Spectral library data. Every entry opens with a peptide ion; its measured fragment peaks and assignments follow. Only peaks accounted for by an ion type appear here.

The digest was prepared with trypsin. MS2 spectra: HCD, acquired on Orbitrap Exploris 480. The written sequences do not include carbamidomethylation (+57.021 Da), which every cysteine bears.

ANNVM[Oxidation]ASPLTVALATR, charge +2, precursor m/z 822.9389
941.58, int 100 y9
1246.68, int 56 y12
1028.60, int 45 y10
1099.65, int 43 y11
300.13, int 36 b3
1182.68, int 22 y12-CH4SO
399.20, int 18 b4
186.09, int 17 b2
731.43, int 16 y7
175.12, int 15 y1
347.20, int 15 y3
704.30, int 12 b7
Confidence: very strong, 99%

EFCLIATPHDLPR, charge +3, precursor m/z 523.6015
734.39, int 100 y6
133.04, int 87 C(cam) immonium
419.14, int 78 b3-H2O
249.12, int 67 a2
367.70, int 57 y6(2+)
906.48, int 54 y8
246.13, int 51 int CL-CO
120.08, int 50 F immonium
274.12, int 32 int CL
199.18, int 29 int LI-CO
319.17, int 27 y5(2+)
835.44, int 25 y7
500.28, int 21 y4
510.28, int 21 y9(2+)
637.34, int 20 y5
259.11, int 20 b2-H2O
385.26, int 20 y3
1019.56, int 19 y9
444.74, int 18 y8-H2O(2+)
453.74, int 17 y8(2+)
185.13, int 16 int IA
227.18, int 16 int LI
418.22, int 16 y7(2+)
387.20, int 12 int CLI
102.05, int 12 a1
173.09, int 12 int AT
566.83, int 11 y10(2+)
235.12, int 11 int PH
272.17, int 10 y2
409.22, int 10 y7-H2O(2+)
277.12, int 9 b2
437.15, int 9 b3
Confidence: very strong, 99%